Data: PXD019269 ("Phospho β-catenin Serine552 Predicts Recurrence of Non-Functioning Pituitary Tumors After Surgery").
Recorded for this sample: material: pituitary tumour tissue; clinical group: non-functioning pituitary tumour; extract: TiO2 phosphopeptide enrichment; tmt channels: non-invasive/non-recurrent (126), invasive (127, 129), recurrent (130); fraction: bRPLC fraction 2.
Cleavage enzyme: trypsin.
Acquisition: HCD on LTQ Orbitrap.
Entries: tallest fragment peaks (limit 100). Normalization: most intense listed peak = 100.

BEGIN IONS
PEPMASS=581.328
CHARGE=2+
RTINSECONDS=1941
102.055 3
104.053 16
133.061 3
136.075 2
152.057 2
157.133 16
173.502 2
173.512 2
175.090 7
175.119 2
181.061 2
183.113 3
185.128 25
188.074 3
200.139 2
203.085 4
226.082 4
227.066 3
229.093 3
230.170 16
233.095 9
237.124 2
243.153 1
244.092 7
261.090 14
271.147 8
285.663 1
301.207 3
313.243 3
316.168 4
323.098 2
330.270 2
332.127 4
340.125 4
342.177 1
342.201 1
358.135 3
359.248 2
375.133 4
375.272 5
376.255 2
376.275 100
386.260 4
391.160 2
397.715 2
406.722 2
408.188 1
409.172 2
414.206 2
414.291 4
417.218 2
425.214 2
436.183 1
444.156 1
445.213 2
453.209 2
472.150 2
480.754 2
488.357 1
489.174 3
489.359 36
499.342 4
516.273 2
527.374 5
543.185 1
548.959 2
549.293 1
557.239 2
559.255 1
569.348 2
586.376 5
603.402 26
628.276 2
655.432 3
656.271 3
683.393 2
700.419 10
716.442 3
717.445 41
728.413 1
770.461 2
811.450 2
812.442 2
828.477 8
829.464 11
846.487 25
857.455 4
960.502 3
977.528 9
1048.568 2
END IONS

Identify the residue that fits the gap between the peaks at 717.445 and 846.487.
gap=129.042; residue=glutamate (E); residue mass=129.043

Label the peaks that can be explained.
y1 +K[+229.1629] 376.275, y2 +I 489.359, y3 +N 603.402, y4 +N 717.445, y5 +E 846.487, y6 +M 977.528, y7 +A 1048.568, b2 +LA 185.128, b3 +M 316.168, b4 +E 445.213, b5 +N 559.255, y1-NH3 359.248, y3-NH3 586.376, y4-NH3 700.419, y5-H2O 828.477, y5-NH3 829.464, y6-NH3 960.502, y6-NH3(2+) 480.754, y7-NH3(2+) 516.273, b6-NH3 656.271, a2 157.133, a4 417.218, AM-CO internal 175.090, AM internal 203.085, EN-H2O internal 226.082, NN internal 229.093, ME-CO internal 233.095, EN internal 244.092, ME internal 261.090, AME internal 332.127, ENN-H2O internal 340.125, NNI internal 342.177, ENN internal 358.135, MEN internal 375.133, MENN internal 489.174, imm. E 102.055, imm. M 104.053, intact tag 230.170

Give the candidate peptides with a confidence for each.
LAMENNIK[+229.1629]
How sure: 99%
Other contenders: none

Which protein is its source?
Lipoamide acyltransferase component of branched-chain alpha-keto acid dehydrogenase complex, mitochondrial (DBT, P11182), residues 180 to 187.

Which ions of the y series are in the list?
y1, y2, y3, y4, y5, y6 and y7.

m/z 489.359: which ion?
The m/z 489.359 peak is y2, meaning the last 2 residues (IK), charge 1+.

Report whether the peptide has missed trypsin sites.
Missed sites: 0.